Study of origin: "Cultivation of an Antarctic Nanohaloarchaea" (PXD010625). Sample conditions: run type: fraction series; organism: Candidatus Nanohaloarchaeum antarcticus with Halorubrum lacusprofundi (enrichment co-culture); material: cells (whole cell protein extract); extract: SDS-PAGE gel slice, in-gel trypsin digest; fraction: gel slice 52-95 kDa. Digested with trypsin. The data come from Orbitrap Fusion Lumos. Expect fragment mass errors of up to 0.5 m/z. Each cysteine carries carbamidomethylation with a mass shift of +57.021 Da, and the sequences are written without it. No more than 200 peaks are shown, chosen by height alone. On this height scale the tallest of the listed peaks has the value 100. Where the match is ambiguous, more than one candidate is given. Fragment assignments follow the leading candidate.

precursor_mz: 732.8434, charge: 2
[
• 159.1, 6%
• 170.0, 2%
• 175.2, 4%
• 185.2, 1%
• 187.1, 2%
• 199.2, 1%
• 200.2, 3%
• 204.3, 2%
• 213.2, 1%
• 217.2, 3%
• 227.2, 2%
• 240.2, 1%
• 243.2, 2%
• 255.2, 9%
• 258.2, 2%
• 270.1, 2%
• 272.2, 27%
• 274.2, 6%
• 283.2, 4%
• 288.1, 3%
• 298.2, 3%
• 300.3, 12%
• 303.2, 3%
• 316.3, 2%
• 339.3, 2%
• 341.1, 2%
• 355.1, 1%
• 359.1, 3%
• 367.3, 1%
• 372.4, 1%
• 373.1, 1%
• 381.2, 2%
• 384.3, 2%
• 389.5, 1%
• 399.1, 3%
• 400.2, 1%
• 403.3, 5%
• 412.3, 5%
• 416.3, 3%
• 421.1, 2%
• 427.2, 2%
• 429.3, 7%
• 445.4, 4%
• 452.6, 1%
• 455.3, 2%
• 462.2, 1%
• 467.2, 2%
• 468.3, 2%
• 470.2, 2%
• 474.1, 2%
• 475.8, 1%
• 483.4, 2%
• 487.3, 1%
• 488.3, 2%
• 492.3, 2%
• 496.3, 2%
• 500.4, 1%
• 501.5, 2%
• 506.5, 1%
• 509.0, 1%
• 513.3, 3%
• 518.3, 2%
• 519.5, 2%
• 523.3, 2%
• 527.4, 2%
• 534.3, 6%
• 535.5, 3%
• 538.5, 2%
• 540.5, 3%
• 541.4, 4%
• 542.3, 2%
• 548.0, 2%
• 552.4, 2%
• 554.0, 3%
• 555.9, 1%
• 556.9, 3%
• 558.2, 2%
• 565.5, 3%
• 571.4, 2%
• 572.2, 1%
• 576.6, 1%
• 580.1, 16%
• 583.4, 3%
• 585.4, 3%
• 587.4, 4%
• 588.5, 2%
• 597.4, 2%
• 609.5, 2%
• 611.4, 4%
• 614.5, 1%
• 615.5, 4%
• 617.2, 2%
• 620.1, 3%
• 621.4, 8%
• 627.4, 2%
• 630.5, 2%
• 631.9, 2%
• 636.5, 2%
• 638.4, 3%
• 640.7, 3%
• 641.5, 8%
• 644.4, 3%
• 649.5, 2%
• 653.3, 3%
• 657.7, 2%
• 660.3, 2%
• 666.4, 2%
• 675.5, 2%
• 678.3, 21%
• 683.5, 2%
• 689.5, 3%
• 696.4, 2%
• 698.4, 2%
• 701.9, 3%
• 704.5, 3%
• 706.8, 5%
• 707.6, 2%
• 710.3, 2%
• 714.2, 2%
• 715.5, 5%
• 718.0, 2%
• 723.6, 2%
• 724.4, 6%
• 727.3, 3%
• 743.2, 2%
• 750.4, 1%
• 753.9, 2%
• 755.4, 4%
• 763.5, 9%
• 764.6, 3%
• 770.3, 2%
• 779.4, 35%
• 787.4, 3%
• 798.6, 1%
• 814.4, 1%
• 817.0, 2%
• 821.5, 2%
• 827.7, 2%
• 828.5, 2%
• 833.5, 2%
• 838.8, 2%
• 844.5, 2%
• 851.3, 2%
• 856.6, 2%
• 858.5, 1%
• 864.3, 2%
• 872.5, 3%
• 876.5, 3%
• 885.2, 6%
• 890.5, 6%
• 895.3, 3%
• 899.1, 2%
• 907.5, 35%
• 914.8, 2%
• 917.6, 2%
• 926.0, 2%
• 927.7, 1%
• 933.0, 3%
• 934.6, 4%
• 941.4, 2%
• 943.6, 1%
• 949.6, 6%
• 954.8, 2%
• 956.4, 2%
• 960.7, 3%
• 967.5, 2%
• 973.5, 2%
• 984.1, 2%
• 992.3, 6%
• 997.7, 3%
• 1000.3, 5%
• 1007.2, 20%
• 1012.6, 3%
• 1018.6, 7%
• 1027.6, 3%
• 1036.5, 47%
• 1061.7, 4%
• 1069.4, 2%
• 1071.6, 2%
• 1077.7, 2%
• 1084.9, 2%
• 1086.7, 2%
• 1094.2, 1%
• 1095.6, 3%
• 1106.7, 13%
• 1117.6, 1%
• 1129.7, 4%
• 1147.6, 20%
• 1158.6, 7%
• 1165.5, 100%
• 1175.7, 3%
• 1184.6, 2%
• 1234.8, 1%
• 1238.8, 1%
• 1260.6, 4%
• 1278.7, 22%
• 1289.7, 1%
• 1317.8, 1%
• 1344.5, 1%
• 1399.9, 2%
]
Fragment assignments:
y10: 1165.5
y9: 1036.5
y7: 779.4
y8: 907.5
a2: 272.2
y11: 1278.7
y6: 678.3
y10-H2O: 1147.6
b2: 300.3
y5: 621.4
b3: 429.3
y9-H2O: 1018.6
y2: 274.2
y4: 534.3
y3: 403.3
y11-H2O: 1260.6
y1: 175.2
b6: 787.4
b4: 558.2
Best match: WLEEQTGSMEVR (very likely, 85%) or WIEEQTGSMEVR (long shot, 15%)
The I/L forms fit the peaks equally well.
Modified residues: none
Chemical formula: C62H97N17O22S
Calculated monoisotopic mass: 1463.6715 Da
Matched intensity: 43%
Bonds covered: 11 of 11
Observed mass: 1463.672 Da